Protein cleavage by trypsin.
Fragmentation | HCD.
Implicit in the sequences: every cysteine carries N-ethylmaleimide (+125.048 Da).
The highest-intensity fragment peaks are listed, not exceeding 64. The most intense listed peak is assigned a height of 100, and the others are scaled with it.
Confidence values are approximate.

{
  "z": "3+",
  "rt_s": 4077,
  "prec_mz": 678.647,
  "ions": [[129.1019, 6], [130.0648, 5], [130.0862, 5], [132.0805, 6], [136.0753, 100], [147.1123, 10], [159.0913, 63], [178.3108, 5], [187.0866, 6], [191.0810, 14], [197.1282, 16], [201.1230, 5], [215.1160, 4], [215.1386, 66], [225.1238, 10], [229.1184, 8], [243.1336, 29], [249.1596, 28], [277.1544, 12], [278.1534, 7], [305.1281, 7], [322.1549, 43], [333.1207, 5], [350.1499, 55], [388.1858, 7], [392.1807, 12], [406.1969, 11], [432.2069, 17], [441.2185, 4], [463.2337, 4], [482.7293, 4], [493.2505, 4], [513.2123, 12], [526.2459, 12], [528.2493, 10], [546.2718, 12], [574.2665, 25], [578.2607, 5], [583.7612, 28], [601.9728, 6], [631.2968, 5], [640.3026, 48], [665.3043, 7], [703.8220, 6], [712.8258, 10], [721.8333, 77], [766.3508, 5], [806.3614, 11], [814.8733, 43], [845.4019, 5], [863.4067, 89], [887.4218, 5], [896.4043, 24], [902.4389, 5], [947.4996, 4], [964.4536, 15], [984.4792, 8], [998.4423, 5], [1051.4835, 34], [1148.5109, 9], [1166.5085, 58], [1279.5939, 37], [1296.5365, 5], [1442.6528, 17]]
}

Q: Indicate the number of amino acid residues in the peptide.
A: It contains 16 residues.

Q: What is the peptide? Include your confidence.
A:
- ELYWYLDSTPTHSYMK 99%

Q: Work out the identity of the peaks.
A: 129.10 y1-H2O, 130.09 y1-NH3, 136.08 Imm-Y, 147.11 y1, 159.09 Imm-W, 201.12 LD-CO internal, 215.14 a2, 225.12 b2-H2O, 229.12 LD internal, 243.13 b2, 249.16 LY-CO internal, 277.15 LY internal, 278.15 y2, 322.15 YW-CO internal, 350.15 YW internal, 388.19 b3-H2O, 392.18 YLD internal, 406.20 b3, 432.21 y7++, 441.22 y3, 463.23 LYW internal, 482.73 y8++, 513.21 YWY internal, 526.25 y9++, 528.25 y4, 574.27 b4-H2O, 578.26 WYLD internal, 583.76 y10++, 631.30 y11-H2O++, 640.30 y11++, 665.30 y5, 712.83 y12-H2O++, 721.83 y12++, 766.35 y6, 806.36 y13-NH3++, 814.87 y13++, 845.40 y7-H2O, 863.41 y7, 896.40 y14++, 964.45 y8, 1051.48 y9, 1148.51 y10-H2O, 1166.51 y10, 1279.59 y11, 1442.65 y12

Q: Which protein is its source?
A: RHTO0S09e05226g1_1 (RHTO0S_09e05226g, A0A061B9F3, Rhodotorula toruloides), residues 382 to 397; the same sequence is also encoded elsewhere (other genes: 3).

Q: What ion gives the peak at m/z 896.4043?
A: m/z 896.4043 represents y14++, namely the last 14 residues (YWYLDSTPTHSYMK), charge 2+.

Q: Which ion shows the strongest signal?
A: The peak at m/z 136.0753 is assigned to Imm-Y, which represents the immonium ion of tyrosine.

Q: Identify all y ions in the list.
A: y1, y2, y3, y4, y5, y6, y7, y8, y9, y10, y11, y12, y13 and y14.